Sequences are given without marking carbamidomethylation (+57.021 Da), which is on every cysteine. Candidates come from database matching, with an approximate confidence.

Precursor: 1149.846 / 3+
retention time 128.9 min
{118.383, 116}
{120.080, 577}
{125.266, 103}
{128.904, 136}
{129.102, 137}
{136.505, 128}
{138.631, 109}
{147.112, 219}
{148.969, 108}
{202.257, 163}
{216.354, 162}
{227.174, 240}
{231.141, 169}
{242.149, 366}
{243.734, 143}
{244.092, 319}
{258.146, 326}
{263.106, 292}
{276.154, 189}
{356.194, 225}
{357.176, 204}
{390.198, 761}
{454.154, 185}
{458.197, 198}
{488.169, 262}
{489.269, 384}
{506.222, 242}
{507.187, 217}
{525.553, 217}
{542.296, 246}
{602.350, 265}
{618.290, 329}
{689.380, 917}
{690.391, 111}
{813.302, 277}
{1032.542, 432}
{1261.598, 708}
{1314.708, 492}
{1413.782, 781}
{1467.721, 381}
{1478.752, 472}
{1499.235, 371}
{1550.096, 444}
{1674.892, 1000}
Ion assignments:
immonium F	120.080
y(1)-18	129.102
y(1)	147.112
b(2)	242.149
y(2)-18	258.146
y(2)	276.154
b(3)	356.194
internal-DQL	357.176
y(3)	390.198
y(4)	489.269
y(5)	602.350
b(5)	618.290
y(6)	689.380
Assignment: LQNFDIDSDQMDDFFDQLNDNDISLVNEK
Probability: 90%
Close rivals: none close
Modifications: none | Molecular formula: C147H219N37O57S | Bonds covered: 9 of 28 | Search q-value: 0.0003 | Protein: RNA polymerase sigma factor SigA (sigA, P0A0I8) | Taxon: Staphylococcus aureus | Residues the ladder does not order: L1-Q2, F4-D5, I6-I23

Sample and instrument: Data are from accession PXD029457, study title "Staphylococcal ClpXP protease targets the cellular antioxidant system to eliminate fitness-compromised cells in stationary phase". The sample material stems from Staphylococcus aureus. Digestion was done with trypsin. The spectra were recorded on Orbitrap Fusion Lumos.